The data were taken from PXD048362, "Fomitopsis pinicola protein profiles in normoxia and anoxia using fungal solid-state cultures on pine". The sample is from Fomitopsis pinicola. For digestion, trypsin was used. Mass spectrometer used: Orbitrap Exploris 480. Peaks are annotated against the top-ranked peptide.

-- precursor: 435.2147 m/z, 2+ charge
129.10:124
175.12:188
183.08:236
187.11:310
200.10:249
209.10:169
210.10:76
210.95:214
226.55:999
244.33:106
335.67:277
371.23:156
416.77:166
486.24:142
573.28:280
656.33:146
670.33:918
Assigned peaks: 175.12 y1+ | 486.24 y4+ | 573.28 y5+ | 670.33 y6+ | 335.67 y6++ | 200.10 b2+ | 183.08 b2-NH3+
Sequence: AQPSSSHR (0.99)
Formula: C34H56N14O13
Theoretical neutral mass: 868.4151 Da
Mass error: -0.3 ppm
Share of listed intensity explained: 48%
Bonds covered: 4 of 7
Measured neutral mass: 868.415 Da